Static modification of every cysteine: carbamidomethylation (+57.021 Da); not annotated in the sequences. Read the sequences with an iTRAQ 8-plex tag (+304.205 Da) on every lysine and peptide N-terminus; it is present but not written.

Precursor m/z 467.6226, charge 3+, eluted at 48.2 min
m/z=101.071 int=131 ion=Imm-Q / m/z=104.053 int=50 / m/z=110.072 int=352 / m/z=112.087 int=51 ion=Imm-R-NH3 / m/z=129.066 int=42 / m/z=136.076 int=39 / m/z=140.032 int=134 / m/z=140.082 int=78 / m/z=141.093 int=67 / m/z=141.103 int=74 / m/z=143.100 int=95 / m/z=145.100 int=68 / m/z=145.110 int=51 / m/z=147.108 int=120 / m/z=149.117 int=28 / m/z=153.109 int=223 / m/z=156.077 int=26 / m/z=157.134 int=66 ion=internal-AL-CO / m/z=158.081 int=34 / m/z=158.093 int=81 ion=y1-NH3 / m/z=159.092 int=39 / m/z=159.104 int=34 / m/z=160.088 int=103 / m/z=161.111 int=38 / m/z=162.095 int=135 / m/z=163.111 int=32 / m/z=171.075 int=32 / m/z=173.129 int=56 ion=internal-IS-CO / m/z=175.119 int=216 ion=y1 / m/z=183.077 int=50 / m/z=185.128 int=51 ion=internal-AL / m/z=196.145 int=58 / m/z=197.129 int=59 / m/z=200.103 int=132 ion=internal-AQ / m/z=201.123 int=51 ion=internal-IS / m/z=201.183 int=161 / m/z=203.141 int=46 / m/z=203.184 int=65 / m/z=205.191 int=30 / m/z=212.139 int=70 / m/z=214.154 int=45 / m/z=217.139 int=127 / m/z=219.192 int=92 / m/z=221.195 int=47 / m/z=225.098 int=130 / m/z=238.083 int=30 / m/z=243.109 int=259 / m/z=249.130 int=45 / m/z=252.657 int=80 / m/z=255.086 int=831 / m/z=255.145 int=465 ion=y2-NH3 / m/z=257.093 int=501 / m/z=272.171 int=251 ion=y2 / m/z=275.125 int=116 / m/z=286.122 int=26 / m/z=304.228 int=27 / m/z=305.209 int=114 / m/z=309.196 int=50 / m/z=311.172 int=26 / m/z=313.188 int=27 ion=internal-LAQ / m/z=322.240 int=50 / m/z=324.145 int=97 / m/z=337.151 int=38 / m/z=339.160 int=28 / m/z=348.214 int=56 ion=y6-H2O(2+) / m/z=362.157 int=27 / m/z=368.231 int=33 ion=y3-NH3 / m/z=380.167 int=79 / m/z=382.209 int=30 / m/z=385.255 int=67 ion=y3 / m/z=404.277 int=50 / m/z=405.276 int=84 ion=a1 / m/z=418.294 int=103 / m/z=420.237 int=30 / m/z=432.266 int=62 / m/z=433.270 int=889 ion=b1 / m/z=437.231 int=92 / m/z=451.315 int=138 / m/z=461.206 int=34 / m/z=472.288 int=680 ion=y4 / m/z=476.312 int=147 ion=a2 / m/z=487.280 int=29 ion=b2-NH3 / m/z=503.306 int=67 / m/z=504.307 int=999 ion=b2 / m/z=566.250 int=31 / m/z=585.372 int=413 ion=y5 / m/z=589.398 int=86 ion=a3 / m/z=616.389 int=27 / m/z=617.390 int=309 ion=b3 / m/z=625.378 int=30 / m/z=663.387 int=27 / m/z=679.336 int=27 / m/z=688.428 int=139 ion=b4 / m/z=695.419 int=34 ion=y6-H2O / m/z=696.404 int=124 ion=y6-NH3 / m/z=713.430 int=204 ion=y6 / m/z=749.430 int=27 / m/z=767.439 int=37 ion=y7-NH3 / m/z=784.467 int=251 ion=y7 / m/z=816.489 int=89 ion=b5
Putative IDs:
#1 QALAQISLPR | 99%
PTMs: only the fixed ones
Chemical formula: C55[13C]7H109N18[15N]O17
Precursor error: +0.4 ppm
Cleavages seen: 9 of 9
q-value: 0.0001
From protein: Myeloperoxidase (MPO, P05164)
Position in protein: 692-701
Species: Homo sapiens
Observed mass: 1399.846 Da

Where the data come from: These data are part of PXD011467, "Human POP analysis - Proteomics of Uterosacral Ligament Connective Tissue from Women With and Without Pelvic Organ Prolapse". Source species: Homo sapiens. The sample: material: uterosacral ligament connective tissue. Digestion enzyme: trypsin. Instrument | Q Exactive.